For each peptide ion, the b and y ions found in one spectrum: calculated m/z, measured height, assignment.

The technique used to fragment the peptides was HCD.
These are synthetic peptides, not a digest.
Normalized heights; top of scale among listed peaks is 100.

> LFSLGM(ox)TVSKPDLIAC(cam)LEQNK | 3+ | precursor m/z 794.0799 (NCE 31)
147.113  34% (y1), 261.156  100% (y2), 261.160  100% (b2), 348.192  55% (b3), 389.214  12% (y3), 518.257  19% (y4)
631.341  23% (y5), 650.832  15% (y11²⁺), 758.395  26% (y13²⁺), 791.372  40% (y6), 807.930  17% (y14²⁺), 858.453  32% (y15²⁺)
862.409  74% (y7), 931.971  10% (y16²⁺), 952.481  12% (b9), 960.482  79% (y17²⁺), 975.493  26% (y8), 1017.024  12% (y18²⁺)
1060.540  91% (y19²⁺), 1060.542  91% (b19²⁺), 1088.577  15% (y9), 1134.074  14% (y20²⁺), 1300.657  56% (y11), 1515.784  11% (y13)

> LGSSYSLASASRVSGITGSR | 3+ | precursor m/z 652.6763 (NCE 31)
171.113  27% (b2), 175.119  7% (y1), 258.145  8% (b3), 319.172  2% (y3), 345.177  3% (b4), 420.220  2% (y4)
466.767  1% (y9²⁺), 508.240  1% (b5), 510.283  5% (y10²⁺), 545.802  8% (y11²⁺), 589.318  31% (y12²⁺), 590.326  11% (y6)
590.801  1% (b12²⁺), 595.272  1% (b6), 624.836  61% (y13²⁺), 640.336  1% (b13²⁺), 677.358  10% (y7), 681.378  36% (y14²⁺)
708.356  1% (b7), 724.894  100% (y15²⁺), 776.426  3% (y8), 779.393  6% (b8), 806.426  47% (y16²⁺), 849.942  33% (y17²⁺)
893.458  31% (y18²⁺), 921.969  59% (y19²⁺)

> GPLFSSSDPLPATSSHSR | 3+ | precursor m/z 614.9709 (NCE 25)
155.081  39% (b2), 175.119  21% (y1), 268.166  29% (b3), 415.234  18% (b4), 421.709  100% (y8²⁺), 486.242  7% (y4)
502.266  11% (b5), 526.778  28% (y10²⁺), 573.274  14% (y5), 584.291  10% (y11²⁺), 589.298  9% (b6), 627.807  10% (y12²⁺)
671.323  31% (y13²⁺), 674.322  18% (y6), 676.330  12% (b7), 714.839  75% (y14²⁺), 745.359  11% (y7), 788.374  63% (y15²⁺)
791.357  35% (b8), 842.411  74% (y8), 844.916  24% (y16²⁺), 1001.494  21% (b10), 1052.548  9% (y10)

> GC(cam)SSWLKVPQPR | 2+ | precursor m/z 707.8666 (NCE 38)
175.119  8% (y1), 218.059  27% (b2), 272.172  26% (y2), 305.091  6% (b3), 392.123  3% (b4), 400.230  3% (y3)
419.269  1% (y7²⁺), 497.283  100% (y4), 512.309  2% (y8²⁺), 555.825  2% (y9²⁺), 578.203  2% (b5), 596.352  53% (y5)
599.341  3% (y10²⁺), 679.356  1% (y11²⁺), 691.287  1% (b6), 724.446  75% (y6), 837.531  59% (y7), 918.450  5% (b8)
1023.610  20% (y8), 1110.642  10% (y9), 1197.674  14% (y10)

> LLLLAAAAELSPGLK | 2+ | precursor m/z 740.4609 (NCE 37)
147.113  8% (y1), 227.175  100% (b2), 260.197  9% (y2), 317.218  5% (y3), 340.259  32% (b3), 414.271  96% (y4)
501.303  31% (y5), 524.381  3% (b5), 614.387  11% (y6), 743.430  10% (y7), 814.467  18% (y8), 885.504  19% (y9)
956.541  22% (y10), 1027.578  23% (y11), 1140.662  10% (y12), 1253.746  4% (y13)